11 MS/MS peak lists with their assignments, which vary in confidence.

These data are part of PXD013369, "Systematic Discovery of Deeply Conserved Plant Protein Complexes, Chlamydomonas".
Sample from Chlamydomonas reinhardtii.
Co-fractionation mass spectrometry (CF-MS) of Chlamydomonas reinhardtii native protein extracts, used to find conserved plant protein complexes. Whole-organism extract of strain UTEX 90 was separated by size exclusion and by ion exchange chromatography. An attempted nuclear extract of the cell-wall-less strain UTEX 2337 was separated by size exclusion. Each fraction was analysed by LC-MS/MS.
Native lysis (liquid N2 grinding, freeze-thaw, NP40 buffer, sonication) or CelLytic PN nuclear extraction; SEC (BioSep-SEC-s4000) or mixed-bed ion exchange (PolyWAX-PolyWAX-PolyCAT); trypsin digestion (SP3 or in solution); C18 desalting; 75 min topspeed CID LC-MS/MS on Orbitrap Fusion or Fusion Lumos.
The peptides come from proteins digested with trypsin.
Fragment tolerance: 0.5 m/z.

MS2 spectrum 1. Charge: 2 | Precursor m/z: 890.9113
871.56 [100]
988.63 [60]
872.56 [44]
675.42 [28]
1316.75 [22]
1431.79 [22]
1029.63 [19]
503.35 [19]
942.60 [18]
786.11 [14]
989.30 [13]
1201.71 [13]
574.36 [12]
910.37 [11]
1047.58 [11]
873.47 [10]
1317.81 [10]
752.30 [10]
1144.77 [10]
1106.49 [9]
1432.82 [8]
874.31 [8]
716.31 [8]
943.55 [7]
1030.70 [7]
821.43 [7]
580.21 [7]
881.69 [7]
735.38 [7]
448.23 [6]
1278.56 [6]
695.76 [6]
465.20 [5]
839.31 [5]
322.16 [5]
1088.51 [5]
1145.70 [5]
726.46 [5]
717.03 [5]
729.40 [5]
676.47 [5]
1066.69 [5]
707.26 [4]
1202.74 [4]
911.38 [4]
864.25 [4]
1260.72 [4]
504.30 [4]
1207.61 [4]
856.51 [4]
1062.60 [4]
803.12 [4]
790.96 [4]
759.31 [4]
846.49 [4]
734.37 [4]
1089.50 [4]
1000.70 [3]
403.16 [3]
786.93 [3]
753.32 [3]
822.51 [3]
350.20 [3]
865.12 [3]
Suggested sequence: WYDN[+0.9840]GDSAPVTASLQR
Chance of being right: 0.99
Other candidates: none
Elemental formula: C77H113N21O28 | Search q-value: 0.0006 | Taxon: Chlamydomonas reinhardtii | Neutral mass: 1779.808 Da
Interpreted peaks:
y(8): 871.56
y(8) 13C: 872.56
y(6): 675.42
y(13): 1316.75
y(14): 1431.79
y(10): 1029.63
y(4): 503.35
y(9): 942.60
b(9)-18: 989.30
y(12): 1201.71
y(5): 574.36
b(8): 910.37
y(13) 13C: 1317.81
b(6): 752.30
y(11): 1144.77
b(10): 1106.49
y(14) 13C: 1432.82
y(9) 13C: 943.55
y(10) 13C: 1030.70
b(7)-18: 821.43
b(4): 580.21
b(6)-17: 735.38
b(3)-17: 448.23
b(12): 1278.56
b(3): 465.20
b(7): 839.31
a(2): 322.16
b(10)-18: 1088.51
y(11) 13C: 1145.70
y(6) 13C: 676.47
y(12) 13C: 1202.74
b(8) 13C: 911.38
b(12)-18: 1260.72
y(4) 13C: 504.30
b(11): 1207.61
b(6)-18: 734.37
b(6) 13C: 753.32
b(7)-18 13C: 822.51
b(2): 350.20

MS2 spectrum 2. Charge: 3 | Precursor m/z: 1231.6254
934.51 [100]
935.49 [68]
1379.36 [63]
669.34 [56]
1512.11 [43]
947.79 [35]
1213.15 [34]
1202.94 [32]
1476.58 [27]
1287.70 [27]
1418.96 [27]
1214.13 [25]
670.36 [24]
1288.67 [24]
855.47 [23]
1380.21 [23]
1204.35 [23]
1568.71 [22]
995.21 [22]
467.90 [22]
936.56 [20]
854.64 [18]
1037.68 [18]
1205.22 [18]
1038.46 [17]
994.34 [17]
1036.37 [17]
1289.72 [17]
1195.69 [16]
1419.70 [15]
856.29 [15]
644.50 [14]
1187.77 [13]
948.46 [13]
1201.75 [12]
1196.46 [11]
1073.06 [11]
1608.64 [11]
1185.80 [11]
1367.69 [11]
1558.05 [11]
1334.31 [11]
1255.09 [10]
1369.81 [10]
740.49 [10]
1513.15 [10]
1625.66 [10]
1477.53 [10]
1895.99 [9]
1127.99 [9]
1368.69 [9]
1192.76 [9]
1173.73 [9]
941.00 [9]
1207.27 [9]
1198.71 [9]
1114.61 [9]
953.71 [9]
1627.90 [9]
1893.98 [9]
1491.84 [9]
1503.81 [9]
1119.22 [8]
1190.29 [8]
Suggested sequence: LSELLLADPACLAFTSAASFAGQQPQQPPAPPATGAR
Chance of being right: 0.60
Other candidates: none
Neutral mass: 3691.854 Da
Interpreted peaks:
y(10): 934.51
y(10) 13C: 935.49
y(7): 669.34
y(13): 1287.70
y(7) 13C: 670.36
y(13) 13C: 1288.67
b(8): 855.47
y(10)(2+): 467.90
y(29)(2+) or b(28)-18(2+): 1419.70
b(8) 13C: 856.29
y(13)(2+): 644.50
b(7) or y(8): 740.49
y(33)(2+): 1625.66
y(19)(2+): 953.71
b(16)-18: 1627.90
b(30)-18(2+) or y(31)-18(2+): 1503.81

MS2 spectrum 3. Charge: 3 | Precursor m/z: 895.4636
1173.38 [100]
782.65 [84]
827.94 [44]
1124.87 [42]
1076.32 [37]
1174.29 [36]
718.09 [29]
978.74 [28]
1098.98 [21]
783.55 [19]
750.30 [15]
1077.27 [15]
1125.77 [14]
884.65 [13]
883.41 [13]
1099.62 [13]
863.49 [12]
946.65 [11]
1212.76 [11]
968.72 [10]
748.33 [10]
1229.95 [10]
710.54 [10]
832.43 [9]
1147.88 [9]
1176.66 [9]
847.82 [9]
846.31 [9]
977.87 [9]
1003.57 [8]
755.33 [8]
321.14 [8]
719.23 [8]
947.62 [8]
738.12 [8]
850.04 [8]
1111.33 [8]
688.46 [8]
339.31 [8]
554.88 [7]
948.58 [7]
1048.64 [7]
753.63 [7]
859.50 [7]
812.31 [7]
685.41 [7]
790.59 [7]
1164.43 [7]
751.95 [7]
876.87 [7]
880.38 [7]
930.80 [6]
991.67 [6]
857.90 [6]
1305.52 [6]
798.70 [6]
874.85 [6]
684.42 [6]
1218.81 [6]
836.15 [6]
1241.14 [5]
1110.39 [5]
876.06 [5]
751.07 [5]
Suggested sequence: KPLPPPPAPAAAAEAGAGAGKDATGEEGGK isolated at M+1
Chance of being right: 0.99
Other candidates: none
Elemental formula: C116H187N33O40 | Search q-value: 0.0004 | Taxon: Chlamydomonas reinhardtii | Neutral mass: 2683.369 Da (M+1 peak)
Interpreted peaks:
y(27)(2+): 1173.38
y(27)(3+) or b(18)(2+): 782.65
y(26)(2+): 1124.87
y(25)(2+): 1076.32
y(26)(3+): 750.30
y(9): 863.49
b(22)(2+): 968.72
y(8): 748.33
y(28)(2+): 1229.95
b(26)(2+): 1147.88
y(13): 1176.66
b(3)-18: 321.14
y(16)(2+): 688.46
b(12)(2+): 554.88
y(11): 1048.64
y(20)(2+): 859.50
y(10): 991.67

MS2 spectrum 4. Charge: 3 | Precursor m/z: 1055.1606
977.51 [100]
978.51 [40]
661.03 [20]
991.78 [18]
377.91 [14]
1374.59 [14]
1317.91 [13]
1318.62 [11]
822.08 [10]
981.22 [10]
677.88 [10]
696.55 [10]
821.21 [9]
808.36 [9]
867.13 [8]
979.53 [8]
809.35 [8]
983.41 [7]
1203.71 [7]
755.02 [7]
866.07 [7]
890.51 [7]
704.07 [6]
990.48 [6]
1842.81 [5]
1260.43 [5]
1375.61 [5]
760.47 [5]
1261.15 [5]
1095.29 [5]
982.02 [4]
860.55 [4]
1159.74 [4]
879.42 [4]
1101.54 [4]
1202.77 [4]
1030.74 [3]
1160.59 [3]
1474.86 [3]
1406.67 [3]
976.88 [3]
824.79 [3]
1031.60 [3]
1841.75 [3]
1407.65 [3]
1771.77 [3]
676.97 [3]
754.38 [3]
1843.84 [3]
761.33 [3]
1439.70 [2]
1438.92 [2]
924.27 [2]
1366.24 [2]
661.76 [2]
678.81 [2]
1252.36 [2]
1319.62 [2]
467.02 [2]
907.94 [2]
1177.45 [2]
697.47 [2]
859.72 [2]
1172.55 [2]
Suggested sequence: DVAELDNSEEVNQAQGAAPSEQAPPTTHQK isolated at M+2
Chance of being right: 0.80
Other candidates: DVAELDNSEEVNQAQ[+0.9840]GAAPSEQAPPTTHQK isolated at M+1 (prob. 0.05); DVAELDNSEEVN[+0.9840]QAQGAAPSEQAPPTTHQK isolated at M+1 (prob. 0.05)
Deamidation and a 13C precursor both add about 1 Da.
Taxon: Chlamydomonas reinhardtii | Neutral mass: 3162.460 Da (M+2 peak)
Interpreted peaks (best match):
y(28)-18(3+) or y(28)-17(3+): 977.51
y(12)(2+): 661.03
y(26)(2+) or y(13)-17: 1374.59
y(25)(2+): 1317.91
b(15)(2+): 822.08
y(19)(2+): 981.22
y(13)(2+): 696.55
y(7): 808.36
y(9)-17: 990.48
y(24)(2+): 1260.43
y(15)(2+): 760.47
y(21)(2+): 1095.29
y(22)(2+): 1159.74
y(8): 879.42
y(20)(2+): 1030.74
b(18): 1841.75
y(27)(2+): 1438.92
y(18)(2+): 924.27

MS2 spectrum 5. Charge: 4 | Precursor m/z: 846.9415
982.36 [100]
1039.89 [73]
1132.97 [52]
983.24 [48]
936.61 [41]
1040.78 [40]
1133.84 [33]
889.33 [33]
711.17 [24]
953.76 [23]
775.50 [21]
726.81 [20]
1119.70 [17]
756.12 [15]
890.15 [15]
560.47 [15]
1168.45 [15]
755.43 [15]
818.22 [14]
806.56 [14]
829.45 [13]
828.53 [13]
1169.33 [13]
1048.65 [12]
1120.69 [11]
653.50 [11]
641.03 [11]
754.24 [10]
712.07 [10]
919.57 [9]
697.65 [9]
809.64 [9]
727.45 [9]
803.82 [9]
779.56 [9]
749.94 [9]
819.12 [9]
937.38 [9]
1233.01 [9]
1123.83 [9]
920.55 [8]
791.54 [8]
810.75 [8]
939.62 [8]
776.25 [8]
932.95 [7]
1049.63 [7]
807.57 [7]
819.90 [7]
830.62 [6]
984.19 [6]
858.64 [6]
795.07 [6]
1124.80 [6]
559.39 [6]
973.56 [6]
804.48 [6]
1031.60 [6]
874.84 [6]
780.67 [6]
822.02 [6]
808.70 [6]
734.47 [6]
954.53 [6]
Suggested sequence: KSGGTEFVLEAWDGEAAQLLVLDGHTVVVEGR isolated at M+2
Chance of being right: 0.70
Other candidates: KSGGTEFVLEAWDGEAAQ[+0.9840]LLVLDGHTVVVEGR isolated at M+1 (prob. 0.15)
Deamidation and a 13C precursor both add about 1 Da.
Taxon: Chlamydomonas reinhardtii | Neutral mass: 3383.737 Da (M+2 peak)
Interpreted peaks (best match):
y(19)(2+): 982.36
y(20)(2+): 1039.89
y(21)(2+): 1132.97
y(17)(2+): 889.33
b(13)(2+): 711.17
y(18)(2+) or y(9): 953.76
b(11): 1119.70
b(6) or b(11)(2+): 560.47
y(22)(2+): 1168.45
y(15)(2+): 818.22
b(8): 806.56
b(10): 1048.65
b(11) 13C: 1120.69
b(12)(2+): 653.50
y(12)(2+): 641.03
y(14)(2+): 754.24
b(9): 919.57
y(13)(2+): 697.65
y(23)(2+): 1233.01
y(21)-18(2+): 1123.83
b(10) 13C: 1049.63
b(8) 13C: 807.57
y(5): 559.39
b(10)-17: 1031.60

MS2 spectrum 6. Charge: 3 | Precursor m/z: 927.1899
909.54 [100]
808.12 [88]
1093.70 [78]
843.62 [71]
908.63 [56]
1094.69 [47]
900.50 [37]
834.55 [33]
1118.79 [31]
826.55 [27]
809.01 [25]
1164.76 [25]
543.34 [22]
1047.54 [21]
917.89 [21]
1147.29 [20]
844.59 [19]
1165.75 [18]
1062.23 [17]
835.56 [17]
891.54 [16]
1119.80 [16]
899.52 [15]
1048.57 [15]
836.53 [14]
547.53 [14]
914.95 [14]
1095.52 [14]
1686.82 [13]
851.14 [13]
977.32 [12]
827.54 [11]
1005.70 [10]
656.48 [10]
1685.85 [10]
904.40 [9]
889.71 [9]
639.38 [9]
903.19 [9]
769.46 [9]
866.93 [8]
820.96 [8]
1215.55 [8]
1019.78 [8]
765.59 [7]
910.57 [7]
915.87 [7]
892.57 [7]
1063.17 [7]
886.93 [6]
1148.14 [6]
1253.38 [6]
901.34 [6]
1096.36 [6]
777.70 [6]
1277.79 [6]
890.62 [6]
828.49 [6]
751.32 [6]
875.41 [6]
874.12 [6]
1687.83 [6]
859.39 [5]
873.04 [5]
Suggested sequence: LPGAPGSGAGGPQPASAQLAPAVGLLPLSVK isolated at M+1
Chance of being right: 0.90
Other candidates: none
Elemental formula: C125H208N34O37 | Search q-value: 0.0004 | Taxon: Chlamydomonas reinhardtii | Neutral mass: 2778.548 Da (M+1 peak)
Interpreted peaks:
b(19)(2+): 808.12
y(11): 1093.70
b(20)(2+): 843.62
y(9)-17: 908.63
y(11) 13C: 1094.69
b(20)-18(2+): 834.55
b(26)(2+): 1118.79
y(8): 826.55
y(12): 1164.76
y(5): 543.34
b(13): 1047.54
y(12) 13C: 1165.75
b(25)(2+): 1062.23
b(13) 13C: 1048.57
y(11)(2+): 547.53
b(23)(2+): 977.32
y(8) 13C: 827.54
b(24)(2+): 1005.70
y(6): 656.48
b(20): 1685.85
y(6)-17 or y(13)(2+): 639.38
y(7): 769.46
y(18)(2+): 866.93
b(15): 1215.55
b(10): 765.59
y(13): 1277.79
b(18)(2+): 751.32

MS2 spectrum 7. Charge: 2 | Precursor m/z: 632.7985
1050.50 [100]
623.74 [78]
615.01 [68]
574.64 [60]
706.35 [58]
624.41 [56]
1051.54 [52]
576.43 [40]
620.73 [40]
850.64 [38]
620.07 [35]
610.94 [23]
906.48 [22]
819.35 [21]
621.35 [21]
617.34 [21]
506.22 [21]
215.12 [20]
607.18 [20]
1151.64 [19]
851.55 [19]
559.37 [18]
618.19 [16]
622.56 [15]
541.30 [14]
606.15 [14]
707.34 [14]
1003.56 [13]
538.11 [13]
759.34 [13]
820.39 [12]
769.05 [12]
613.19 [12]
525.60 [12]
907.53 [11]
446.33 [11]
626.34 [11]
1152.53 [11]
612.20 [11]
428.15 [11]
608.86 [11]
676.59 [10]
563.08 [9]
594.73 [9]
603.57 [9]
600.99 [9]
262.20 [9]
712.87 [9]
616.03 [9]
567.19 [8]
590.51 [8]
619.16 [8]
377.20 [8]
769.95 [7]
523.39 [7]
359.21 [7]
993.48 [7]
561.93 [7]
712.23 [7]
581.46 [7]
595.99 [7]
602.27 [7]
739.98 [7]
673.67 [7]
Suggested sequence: ITGSSLAEEDDK
Chance of being right: 0.99
Other candidates: none
Elemental formula: C51H85N13O24 | Taxon: Chlamydomonas reinhardtii | Neutral mass: 1263.582 Da | Peptide ends: one end was not made by the enzyme
Interpreted peaks:
y(10): 1050.50
parent-18(2+): 623.74
y(6): 706.35
y(10) 13C: 1051.54
y(11)(2+): 576.43
y(8): 906.48
y(7): 819.35
y(4): 506.22
b(2): 215.12
y(11): 1151.64
b(6): 559.37
b(6)-18: 541.30
y(6) 13C: 707.34
b(10): 1003.56
b(8): 759.34
y(7) 13C: 820.39
y(8) 13C: 907.53
b(5): 446.33
y(11) 13C: 1152.53
y(2): 262.20
y(3): 377.20
y(9): 993.48

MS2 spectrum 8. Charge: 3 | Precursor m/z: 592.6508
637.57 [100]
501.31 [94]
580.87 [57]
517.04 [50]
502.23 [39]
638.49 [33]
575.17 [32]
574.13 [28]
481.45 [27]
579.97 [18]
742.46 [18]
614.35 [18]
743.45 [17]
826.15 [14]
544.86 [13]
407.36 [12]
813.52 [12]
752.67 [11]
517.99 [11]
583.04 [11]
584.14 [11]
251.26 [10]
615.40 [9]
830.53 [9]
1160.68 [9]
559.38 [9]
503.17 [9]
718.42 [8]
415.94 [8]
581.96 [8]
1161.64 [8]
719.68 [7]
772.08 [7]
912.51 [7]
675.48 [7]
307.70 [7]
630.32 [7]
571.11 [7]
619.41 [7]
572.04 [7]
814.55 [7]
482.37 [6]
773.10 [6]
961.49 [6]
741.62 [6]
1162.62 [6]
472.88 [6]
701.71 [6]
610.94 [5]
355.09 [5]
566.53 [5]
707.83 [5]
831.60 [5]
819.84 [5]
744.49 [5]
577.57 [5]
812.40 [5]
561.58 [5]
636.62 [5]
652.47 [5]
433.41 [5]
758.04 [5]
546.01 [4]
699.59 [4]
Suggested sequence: C[+57.0215]VSLVASLMAQLPATGR isolated at M+2
Chance of being right: 0.99
Other candidates: none
Elemental formula: C75H132N22O23S2 | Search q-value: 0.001 | Taxon: Chlamydomonas reinhardtii | Neutral mass: 1774.931 Da (M+2 peak)
Interpreted peaks:
b(12)(2+): 637.57
y(5): 501.31
b(11)(2+): 580.87
b(10)(2+): 517.04
y(5) 13C: 502.23
b(9)(2+): 481.45
y(7): 742.46
y(6): 614.35
y(8)(2+): 407.36
y(8): 813.52
y(5)(2+): 251.26
y(6) 13C: 615.40
b(8): 830.53
b(11): 1160.68
b(5): 559.38
b(8)(2+): 415.94
b(11) 13C: 1161.64
b(15)(2+): 772.08
y(6)(2+): 307.70
b(6): 630.32
y(8) 13C: 814.55
b(9): 961.49
b(8) 13C: 831.60
y(15)(2+): 758.04

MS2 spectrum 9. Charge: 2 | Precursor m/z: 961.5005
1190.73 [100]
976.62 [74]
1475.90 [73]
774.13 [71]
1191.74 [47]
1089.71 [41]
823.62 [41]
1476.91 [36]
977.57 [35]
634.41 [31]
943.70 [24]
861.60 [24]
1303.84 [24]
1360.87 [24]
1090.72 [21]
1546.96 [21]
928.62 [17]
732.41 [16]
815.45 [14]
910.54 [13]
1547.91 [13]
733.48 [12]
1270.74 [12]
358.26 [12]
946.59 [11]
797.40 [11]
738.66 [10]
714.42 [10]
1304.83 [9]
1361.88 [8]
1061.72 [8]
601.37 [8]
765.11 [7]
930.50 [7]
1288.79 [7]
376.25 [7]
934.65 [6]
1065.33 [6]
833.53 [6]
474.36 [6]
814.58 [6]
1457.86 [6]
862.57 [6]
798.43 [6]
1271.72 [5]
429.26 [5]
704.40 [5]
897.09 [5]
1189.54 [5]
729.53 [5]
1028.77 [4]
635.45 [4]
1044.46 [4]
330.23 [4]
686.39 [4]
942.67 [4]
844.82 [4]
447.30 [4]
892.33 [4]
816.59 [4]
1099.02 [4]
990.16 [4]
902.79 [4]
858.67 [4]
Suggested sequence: EFVAN[+0.9840]GLTIDQVC[+57.0215]TLLK
Chance of being right: 0.98
Other candidates: none
Elemental formula: C85H140N20O28S | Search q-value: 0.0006 | Taxon: Chlamydomonas reinhardtii | Neutral mass: 1920.986 Da
Interpreted peaks:
y(10): 1190.73
y(8): 976.62
y(13): 1475.90
y(14)(2+): 774.13
y(10) 13C: 1191.74
y(9): 1089.71
y(15)(2+): 823.62
y(13) 13C: 1476.91
y(8) 13C: 977.57
y(5): 634.41
y(7): 861.60
y(11): 1303.84
y(12): 1360.87
y(9) 13C: 1090.72
y(14): 1546.96
b(9)-18: 928.62
b(7): 732.41
b(8)-18: 815.45
y(14) 13C: 1547.91
y(6): 733.48
b(12)-18: 1270.74
b(3)-18: 358.26
b(9): 946.59
y(13)(2+): 738.66
b(7)-18: 714.42
y(11) 13C: 1304.83
y(12) 13C: 1361.88
b(10): 1061.72
b(6)-18: 601.37
b(12): 1288.79
b(3): 376.25
b(8): 833.53
y(4): 474.36
y(15)-18(2+): 814.58
y(13)-18: 1457.86
y(7) 13C: 862.57
b(4)-18: 429.26
a(7): 704.40
y(16)(2+): 897.09
b(11): 1189.54
y(13)-18(2+): 729.53
y(5) 13C: 635.45
b(4): 447.30

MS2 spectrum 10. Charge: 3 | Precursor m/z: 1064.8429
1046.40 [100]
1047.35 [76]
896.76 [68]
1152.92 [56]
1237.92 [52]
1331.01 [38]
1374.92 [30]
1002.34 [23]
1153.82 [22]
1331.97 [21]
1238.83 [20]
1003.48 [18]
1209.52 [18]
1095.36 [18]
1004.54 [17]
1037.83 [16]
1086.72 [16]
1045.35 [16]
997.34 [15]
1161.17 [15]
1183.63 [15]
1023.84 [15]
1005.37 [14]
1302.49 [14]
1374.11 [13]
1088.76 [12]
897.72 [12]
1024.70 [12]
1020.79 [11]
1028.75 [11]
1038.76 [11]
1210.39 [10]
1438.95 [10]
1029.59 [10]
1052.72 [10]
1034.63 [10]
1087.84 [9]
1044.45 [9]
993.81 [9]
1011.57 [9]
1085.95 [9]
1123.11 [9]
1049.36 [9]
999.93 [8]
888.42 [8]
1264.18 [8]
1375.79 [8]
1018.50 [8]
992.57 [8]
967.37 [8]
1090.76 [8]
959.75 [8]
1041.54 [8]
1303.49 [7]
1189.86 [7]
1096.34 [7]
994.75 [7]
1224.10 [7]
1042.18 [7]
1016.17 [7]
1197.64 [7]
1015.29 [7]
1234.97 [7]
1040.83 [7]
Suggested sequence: AMIESGEGLDWAM[+15.9949]AEALAFATLVSEGN[+0.9840]HVR
Chance of being right: 0.75
Other candidates: AMIESGEGLDWAM[+15.9949]AEALAFATLVSEGNHVR isolated at M+1 (prob. 0.15)
Deamidation and a 13C precursor both add about 1 Da.
Taxon: Chlamydomonas reinhardtii | Neutral mass: 3191.507 Da
Interpreted peaks (best match):
b(17)(2+): 896.76
y(21)(2+): 1152.92
y(23)(2+): 1237.92
y(25)(2+) or y(12): 1331.01
y(26)(2+): 1374.92
y(22)(2+): 1209.52
y(11): 1183.63
y(9): 1011.57
b(9): 888.42
b(23)(2+): 1197.64

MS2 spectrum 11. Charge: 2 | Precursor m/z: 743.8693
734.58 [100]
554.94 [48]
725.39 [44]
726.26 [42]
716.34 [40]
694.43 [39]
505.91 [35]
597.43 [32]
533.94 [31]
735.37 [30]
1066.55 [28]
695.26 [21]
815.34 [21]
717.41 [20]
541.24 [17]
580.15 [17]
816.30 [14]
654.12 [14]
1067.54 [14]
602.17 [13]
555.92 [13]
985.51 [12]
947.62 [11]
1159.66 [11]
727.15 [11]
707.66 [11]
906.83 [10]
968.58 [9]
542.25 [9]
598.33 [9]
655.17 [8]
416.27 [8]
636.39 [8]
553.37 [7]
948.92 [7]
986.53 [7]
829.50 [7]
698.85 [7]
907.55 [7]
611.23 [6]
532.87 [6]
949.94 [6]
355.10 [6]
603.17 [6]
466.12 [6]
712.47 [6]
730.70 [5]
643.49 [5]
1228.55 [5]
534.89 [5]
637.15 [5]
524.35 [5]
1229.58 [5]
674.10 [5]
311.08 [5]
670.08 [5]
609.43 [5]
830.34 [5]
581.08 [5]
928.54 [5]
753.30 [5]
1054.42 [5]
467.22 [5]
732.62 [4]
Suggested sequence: QENEGLVNGEGIAR isolated at M+1
Chance of being right: 0.95
Other candidates: none
Elemental formula: C60H100N20O24 | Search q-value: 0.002 | Taxon: Chlamydomonas reinhardtii | Neutral mass: 1485.724 Da (M+1 peak)
Interpreted peaks:
parent-18(2+): 734.58
y(7): 716.34
y(8): 815.34
y(7) 13C: 717.41
b(5)-17: 541.24
b(6)-17: 654.12
y(6): 602.17
y(10): 985.51
y(10)-17: 968.58
b(6)-17 13C: 655.17
y(4): 416.27
y(10) 13C: 986.53
b(3)-17: 355.10
y(6) 13C: 603.17
y(12): 1228.55
y(9): 928.54
b(7)-17: 753.30